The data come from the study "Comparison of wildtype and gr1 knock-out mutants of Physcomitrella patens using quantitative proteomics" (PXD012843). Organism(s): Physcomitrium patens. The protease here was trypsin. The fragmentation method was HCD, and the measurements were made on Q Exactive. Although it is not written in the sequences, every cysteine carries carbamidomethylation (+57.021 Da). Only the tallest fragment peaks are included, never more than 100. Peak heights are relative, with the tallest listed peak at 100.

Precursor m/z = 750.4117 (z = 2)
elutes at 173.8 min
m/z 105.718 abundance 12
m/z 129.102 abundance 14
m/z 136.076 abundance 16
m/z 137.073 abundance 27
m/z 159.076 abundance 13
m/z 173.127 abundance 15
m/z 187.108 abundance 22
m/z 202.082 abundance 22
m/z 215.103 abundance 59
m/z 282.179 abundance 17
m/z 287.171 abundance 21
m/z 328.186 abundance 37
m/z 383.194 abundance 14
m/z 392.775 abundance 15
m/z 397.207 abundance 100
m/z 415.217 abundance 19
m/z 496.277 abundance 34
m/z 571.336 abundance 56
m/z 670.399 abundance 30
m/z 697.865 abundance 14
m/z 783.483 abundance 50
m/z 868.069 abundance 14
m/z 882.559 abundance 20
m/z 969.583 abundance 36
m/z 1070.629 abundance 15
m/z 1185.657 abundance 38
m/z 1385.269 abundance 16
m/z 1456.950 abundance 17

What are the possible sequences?
* SGGLDTSVIVPWLR [99%]

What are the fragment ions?
571.336 y4 | 670.399 y5 | 783.483 y6 | 882.559 y7 | 969.583 y8 | 1070.629 y9 | 1185.657 y10 | 202.082 b3

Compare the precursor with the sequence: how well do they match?
The m/z calculates to 750.4145, so the error is -3.7 ppm.